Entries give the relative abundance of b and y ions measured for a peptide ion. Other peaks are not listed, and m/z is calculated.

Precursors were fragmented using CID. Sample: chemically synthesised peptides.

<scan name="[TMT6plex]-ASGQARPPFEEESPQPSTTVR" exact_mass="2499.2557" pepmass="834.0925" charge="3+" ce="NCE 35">
<masses>301.207 330.687 375.235 388.239 400.732 443.243 445.261 449.259 486.759 563.315 571.319 573.319 635.841 644.357 660.367 700.362 753.857 764.883 788.426 800.458 802.384 808.399 850.910 856.926 885.479 897.510 920.955 928.961 964.479 969.481 972.511 994.563 1012.997 1028.508 1057.019 1063.521 1100.535 1101.553 1114.045 1141.632 1163.579 1230.596 1270.674 1359.639 1506.707 1528.759 1603.760 1615.791 1700.813 1840.903</masses>
<heights>10 3 1 6 21 3 3 1 4 3 17 13 46 16 31 29 4 73 13 33 66 51 29 4 34 1 100 7 9 4 41 3 7 7 17 7 51 23 10 9 23 26 1 4 1 4 1 1 14 1</heights>
<ann>"b1" "y6^2+" "y3" "b2" "b6^2+" "y8^2+" "b3" "b7^2+" "y9^2+" "y5" "b9^2+" "b4" "b10^2+" "b5" "y6" "b11^2+" "y13^2+" "b12^2+" "y7" "b6" "y14^2+" "b13^2+" "y15^2+" "b14^2+" "y8" "b7" "b15^2+" "y16^2+" "y17^2+" "b16^2+" "y9" "b8" "b17^2+" "y18^2+" "y19^2+" "b18^2+" "y20^2+" "y10" "b19^2+" "b9" "b20^2+" "y11" "b10" "y12" "y13" "b12" "y14" "b13" "y15" "b15"</ann>
</scan>

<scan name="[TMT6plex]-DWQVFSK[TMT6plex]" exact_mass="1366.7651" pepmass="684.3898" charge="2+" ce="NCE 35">
<masses>345.197 376.276 463.308 531.276 610.376 659.335 709.445 758.403 837.503 905.472 992.504 1023.582</masses>
<heights>66 23 46 33 100 88 68 65 40 35 16 71</heights>
<ann>"b1" "y1" "y2" "b2" "y3" "b3" "y4" "b4" "y5" "b5" "b6" "y6"</ann>
</scan>

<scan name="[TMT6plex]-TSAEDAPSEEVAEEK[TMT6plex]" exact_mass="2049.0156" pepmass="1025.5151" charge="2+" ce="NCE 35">
<masses>331.218 376.276 418.250 489.287 505.318 618.330 634.361 705.398 733.357 804.466 901.446 933.509 988.478 1062.552 1117.521 1149.584 1246.564 1317.674 1345.632 1416.669 1432.700 1545.712 1561.743 1632.780 1674.754 1719.812</masses>
<heights>3 4 4 6 10 14 7 14 100 43 2 9 2 4 7 9 68 82 8 6 14 9 5 4 7 6</heights>
<ann>"b1" "y1" "b2" "b3" "y2" "b4" "y3" "y4" "b5" "y5" "b7" "y6" "b8" "y7" "b9" "y8" "b10" "y10" "b11" "b12" "y11" "b13" "y12" "y13" "b14" "y14"</ann>
</scan>

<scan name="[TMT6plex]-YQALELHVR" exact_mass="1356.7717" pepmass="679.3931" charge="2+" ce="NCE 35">
<masses>274.187 393.234 411.246 521.292 524.330 542.803 592.329 653.373 705.413 766.457 834.456 837.494 947.540 965.553 1084.599 1183.667</masses>
<heights>3 24 7 31 81 49 44 14 25 17 100 32 77 38 23 18</heights>
<ann>"y2" "b1" "y3" "b2" "y4" "b7^2+" "b3" "y5" "b4" "y6" "b5" "y7" "b6" "y8" "b7" "b8"</ann>
</scan>

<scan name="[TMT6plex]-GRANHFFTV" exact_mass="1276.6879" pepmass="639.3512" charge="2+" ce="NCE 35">
<masses>219.134 314.690 366.202 383.220 443.293 456.754 496.259 513.271 514.330 530.288 580.812 628.373 650.330 764.373 765.432 835.410 912.500 1059.569</masses>
<heights>3 3 8 18 48 69 1 4 4 100 48 11 3 3 16 3 8 3</heights>
<ann>"y2" "b4^2+" "y3" "b5^2+" "b2" "b6^2+" "y8^2+" "y4" "b3" "b7^2+" "b8^2+" "b4" "y5" "y6" "b5" "y7" "b6" "b7"</ann>
</scan>

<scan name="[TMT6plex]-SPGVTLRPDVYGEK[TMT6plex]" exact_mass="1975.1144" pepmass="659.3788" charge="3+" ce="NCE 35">
<masses>317.202 376.276 471.276 519.319 576.832 626.367 671.393 707.898 725.403 753.430 781.941 784.477 800.930 824.472 830.467 1036.551 1037.630</masses>
<heights>27 20 46 5 7 2 10 5 29 2 2 7 20 100 76 29 15</heights>
<ann>"b1" "y1" "b3" "b8^2+" "b9^2+" "b10^2+" "b5" "b11^2+" "y4" "y11^2+" "y12^2+" "b6" "b13^2+" "y5" "y13^2+" "y7" "b8"</ann>
</scan>

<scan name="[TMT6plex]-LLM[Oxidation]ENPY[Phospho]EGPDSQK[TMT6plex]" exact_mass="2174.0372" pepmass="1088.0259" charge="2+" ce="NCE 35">
<masses>343.254 376.276 456.338 504.334 591.366 603.374 706.393 732.416 803.446 846.459 860.468 943.512 989.510 1186.542 1232.540 1315.584 1329.593 1372.606 1443.635 1572.678 1584.685 1719.714 1799.776 1832.797</masses>
<heights>6 10 14 4 71 6 2 20 11 92 47 2 9 5 12 21 100 6 20 2 35 5 4 3</heights>
<ann>"b1" "y1" "b2" "y2" "y3" "b3" "y4" "b4" "y5" "b5" "y6" "b6" "y7" "b7" "y8" "b8" "y9" "b9" "y10" "y11" "b11" "y12" "b13" "y13"</ann>
</scan>

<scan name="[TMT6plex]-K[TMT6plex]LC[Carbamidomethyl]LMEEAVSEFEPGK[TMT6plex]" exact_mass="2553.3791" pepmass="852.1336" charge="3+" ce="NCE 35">
<masses>376.276 430.775 433.297 487.317 530.350 552.837 561.306 587.428 596.824 617.359 659.393 661.346 681.880 700.512 717.398 725.867 766.933 791.387 806.461 810.449 874.970 935.504 948.504 973.627 984.486 1013.026 1022.536 1061.552 1090.063 1104.667 1121.604 1192.641 1321.684 1362.753 1433.790 1532.858</masses>
<heights>12 1 3 3 65 2 3 2 4 7 17 4 17 1 52 4 50 2 24 31 41 13 38 2 2 100 26 3 3 2 6 9 2 2 2 1</heights>
<ann>"y1" "b3^2+" "y2" "b4^2+" "y3" "b5^2+" "y8^2+" "b1" "y9^2+" "b6^2+" "y4" "y10^2+" "b7^2+" "b2" "b8^2+" "y11^2+" "b9^2+" "y12^2+" "y5" "b10^2+" "b11^2+" "y6" "b12^2+" "b4" "y15^2+" "b13^2+" "y7" "b14^2+" "b15^2+" "b5" "y8" "y9" "y10" "b7" "b8" "b9"</ann>
</scan>